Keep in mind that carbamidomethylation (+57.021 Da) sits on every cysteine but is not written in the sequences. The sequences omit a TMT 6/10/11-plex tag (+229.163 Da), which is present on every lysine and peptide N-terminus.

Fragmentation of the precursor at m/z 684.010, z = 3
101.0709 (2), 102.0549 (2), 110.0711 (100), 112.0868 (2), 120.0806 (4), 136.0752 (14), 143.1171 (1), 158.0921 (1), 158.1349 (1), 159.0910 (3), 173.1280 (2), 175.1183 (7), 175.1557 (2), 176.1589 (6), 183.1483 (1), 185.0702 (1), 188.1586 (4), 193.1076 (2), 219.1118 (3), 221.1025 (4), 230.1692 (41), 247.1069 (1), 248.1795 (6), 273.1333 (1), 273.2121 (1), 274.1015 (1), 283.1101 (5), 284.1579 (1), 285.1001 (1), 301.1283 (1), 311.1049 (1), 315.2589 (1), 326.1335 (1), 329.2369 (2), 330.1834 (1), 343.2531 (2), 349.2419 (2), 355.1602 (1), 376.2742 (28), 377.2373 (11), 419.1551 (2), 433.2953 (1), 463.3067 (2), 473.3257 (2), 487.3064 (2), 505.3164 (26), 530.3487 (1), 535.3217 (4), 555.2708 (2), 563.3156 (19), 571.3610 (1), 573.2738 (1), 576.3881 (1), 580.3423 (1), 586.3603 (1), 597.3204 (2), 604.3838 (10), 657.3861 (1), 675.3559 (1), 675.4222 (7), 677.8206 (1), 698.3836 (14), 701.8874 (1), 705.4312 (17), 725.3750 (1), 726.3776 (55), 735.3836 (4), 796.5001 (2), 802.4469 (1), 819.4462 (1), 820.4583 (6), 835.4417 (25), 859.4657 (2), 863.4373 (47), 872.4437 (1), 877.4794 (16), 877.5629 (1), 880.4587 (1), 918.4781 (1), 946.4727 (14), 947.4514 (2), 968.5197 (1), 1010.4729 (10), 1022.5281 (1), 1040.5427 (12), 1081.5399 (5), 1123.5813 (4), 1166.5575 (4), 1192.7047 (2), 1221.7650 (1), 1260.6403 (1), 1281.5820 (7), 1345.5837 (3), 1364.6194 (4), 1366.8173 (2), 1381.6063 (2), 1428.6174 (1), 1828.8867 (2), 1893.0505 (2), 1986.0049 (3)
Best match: FWYHM[+15.9949]YGDTVEK
Posterior probability: 99%
Molecular formula: C91[13C]8H138N18[15N]2O25S; Calculated monoisotopic mass: 2049.0072 Da; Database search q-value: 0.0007; Source protein: MAM and LDL-receptor class A domain-containing protein (NEMVEDRAFT_v1g239043, A7RL31)
Fragment assignments: 102.0549 [immonium E], 110.0711 [immonium H], 120.0806 [immonium F], 136.0752 [immonium Y], 159.0910 [immonium W], 230.1692 [intact tag], 273.1333 [int YH-28], 274.1015 [int GDT], 283.1101 [int M[+15.9949]Y-28], 285.1001 [int HM[+15.9949]], 301.1283 [int YH], 311.1049 [int M[+15.9949]Y], 349.2419 [a1], 376.2742 [y1], 377.2373 [b1], 487.3064 [y2-18], 505.3164 [y2], 535.3217 [a2], 563.3156 [b2], 604.3838 [y3], 698.3836 [a3], 705.4312 [y4], 726.3776 [b3], 802.4469 [y5-18], 820.4583 [y5], 835.4417 [a4], 859.4657 [y6-18], 863.4373 [b4], 877.4794 [y6], 946.4727 [b5-64], 1010.4729 [b5], 1022.5281 [y7-18], 1040.5427 [y7], 1123.5813 [y8-64], 1166.5575 [b7-64], 1260.6403 [y9-64], 1281.5820 [b8-64], 1345.5837 [b8], 1428.6174 [b9-18]

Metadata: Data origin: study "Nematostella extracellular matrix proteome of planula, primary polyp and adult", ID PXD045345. The material is from Nematostella vectensis. Sample details: material: decellularized mesoglea (extracellular matrix). The protease used was trypsin. The instrument in this experiment was Q Exactive.